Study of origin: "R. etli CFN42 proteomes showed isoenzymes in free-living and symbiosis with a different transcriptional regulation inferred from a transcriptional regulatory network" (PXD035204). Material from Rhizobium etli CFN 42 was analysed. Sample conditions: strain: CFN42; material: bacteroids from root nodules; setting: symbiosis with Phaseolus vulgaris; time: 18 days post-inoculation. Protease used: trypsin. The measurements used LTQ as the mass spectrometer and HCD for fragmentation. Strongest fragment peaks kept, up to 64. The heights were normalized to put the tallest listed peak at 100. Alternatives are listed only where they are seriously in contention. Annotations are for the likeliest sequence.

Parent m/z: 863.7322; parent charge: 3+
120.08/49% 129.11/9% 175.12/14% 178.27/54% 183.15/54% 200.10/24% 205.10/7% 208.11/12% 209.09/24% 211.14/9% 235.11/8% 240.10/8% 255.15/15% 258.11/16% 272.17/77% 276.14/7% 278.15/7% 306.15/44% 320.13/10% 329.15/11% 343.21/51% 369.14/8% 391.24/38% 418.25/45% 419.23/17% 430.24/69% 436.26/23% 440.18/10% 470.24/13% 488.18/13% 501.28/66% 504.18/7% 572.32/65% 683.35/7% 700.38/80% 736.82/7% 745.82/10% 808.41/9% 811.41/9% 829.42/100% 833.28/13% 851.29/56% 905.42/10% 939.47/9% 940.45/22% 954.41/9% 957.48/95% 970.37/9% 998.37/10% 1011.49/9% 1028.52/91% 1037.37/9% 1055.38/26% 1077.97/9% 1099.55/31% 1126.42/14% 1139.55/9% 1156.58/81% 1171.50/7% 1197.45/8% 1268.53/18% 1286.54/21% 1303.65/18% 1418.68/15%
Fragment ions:
mz,ion
175.12,y1 +R
272.17,y2 +P
343.21,y3 +A
430.24,y4 +S
501.28,y5 +A
572.32,y6 +A
700.38,y7 +Q
829.42,y8 +E
957.48,y9 +Q
1028.52,y10 +A
1099.55,y11 +A
1156.58,y12 +G
1303.65,y13 +F
1418.68,y14 +D
436.26,b4
808.41,b8
1286.54,b12
255.15,y2-NH3
278.15,y6-NH3++
683.35,y7-NH3
811.41,y8-H2O
939.47,y9-H2O
940.45,y9-NH3
470.24,y9-H2O++
1011.49,y10-NH3
1139.55,y12-NH3
208.11,b2-H2O
209.09,b2-NH3
306.15,b3-NH3
418.25,b4-H2O
419.23,b4-NH3
905.42,b9-H2O
1268.53,b12-H2O
183.15,internal-PL-CO
200.10,internal-AQ
205.10,internal-FG
211.14,internal-PL
240.10,internal-QE-H2O
258.11,internal-QE
276.14,internal-FGA
320.13,internal-DFG
329.15,internal-AQE
488.18,internal-PSGMD
120.08,Imm-F
Interpretation: QPPLPSGMDTM[Oxidation]DFGAAQEQAASAPR
Match probability: 55%
Runners-up: QPPLPSGM[Oxidation]DTMDFGAAQEQAASAPR, 45%
Same sequence; the site is what is uncertain.
Source protein: Monophenol monooxygenase protein (RHE_PD00076, Q8KIL0)
Residues: 476-500
Organism: Rhizobium etli